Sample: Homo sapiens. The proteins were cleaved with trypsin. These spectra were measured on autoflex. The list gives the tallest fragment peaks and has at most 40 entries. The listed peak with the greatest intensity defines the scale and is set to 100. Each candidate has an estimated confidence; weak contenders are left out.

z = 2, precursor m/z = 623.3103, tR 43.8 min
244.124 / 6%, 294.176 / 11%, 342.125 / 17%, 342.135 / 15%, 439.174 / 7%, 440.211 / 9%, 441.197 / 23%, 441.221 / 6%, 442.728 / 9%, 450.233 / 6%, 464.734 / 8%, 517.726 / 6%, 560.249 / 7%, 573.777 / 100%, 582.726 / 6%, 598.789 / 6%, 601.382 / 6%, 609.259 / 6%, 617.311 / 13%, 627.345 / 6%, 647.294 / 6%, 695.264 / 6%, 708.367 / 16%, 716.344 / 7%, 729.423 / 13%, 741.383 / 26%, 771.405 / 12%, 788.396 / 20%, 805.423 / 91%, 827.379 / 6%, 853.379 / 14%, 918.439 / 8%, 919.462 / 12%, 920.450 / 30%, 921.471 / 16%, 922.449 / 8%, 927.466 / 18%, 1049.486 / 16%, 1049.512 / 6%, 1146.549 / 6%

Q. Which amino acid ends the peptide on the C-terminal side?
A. Lysine, symbol K.

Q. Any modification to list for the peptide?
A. Yes, the peptide carries deamidation on N4.

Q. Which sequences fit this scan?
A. VPEN(deam)PPSMVFK
Confidence: secure, 98%

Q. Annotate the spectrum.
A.
y10++ 573.777
y7+ 805.423
y8+ 920.450
b4+ 441.197
y7-NH3+ 788.396
y9+ 1049.486
y6+ 708.367
b8+ 853.379
y2+ 294.176
y10+ 1146.549